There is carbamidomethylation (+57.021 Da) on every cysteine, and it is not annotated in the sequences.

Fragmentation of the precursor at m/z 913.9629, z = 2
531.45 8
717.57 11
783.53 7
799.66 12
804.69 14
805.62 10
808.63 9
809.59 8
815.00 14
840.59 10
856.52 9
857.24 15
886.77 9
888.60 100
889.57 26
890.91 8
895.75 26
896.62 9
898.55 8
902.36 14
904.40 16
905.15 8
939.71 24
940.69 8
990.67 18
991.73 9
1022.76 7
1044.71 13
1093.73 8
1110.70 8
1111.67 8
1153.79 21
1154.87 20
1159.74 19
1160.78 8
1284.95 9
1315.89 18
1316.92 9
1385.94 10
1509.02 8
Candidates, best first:
  IAVDIGVDGVPSADDVER | 90%
Mods: none; Chemical formula: C77H127N21O30; Calculated monoisotopic mass: 1825.9058 Da; Precursor mass error: +3.0 ppm; Share of listed intensity explained: 42%; Bonds covered: 5 of 17; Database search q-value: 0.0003; Precursor neutral mass: 1825.911 Da; Order not shown by the fragments: I1-I5, G6-V7, P11-R18
Explained peaks:
m/z 783.53: b8+
m/z 840.59: b9+
m/z 888.60: y8+
m/z 889.57: y8+ isotope
m/z 939.71: b10+
m/z 940.69: b10+ isotope
m/z 1044.71: y10+
m/z 1159.74: y11+
m/z 1160.78: y11+ isotope
m/z 1315.89: y13+
m/z 1316.92: y13+ isotope

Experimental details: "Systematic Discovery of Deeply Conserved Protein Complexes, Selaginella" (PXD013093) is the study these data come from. Sample source (organism): Selaginella moellendorffii. Conditions of this sample: run type: fraction series; material: green tissue; extract: native protein extract, size exclusion chromatography; fraction: SEC fraction 30. Protease: trypsin. The data come from Orbitrap Fusion Lumos. Fragment tolerance: 0.5 m/z.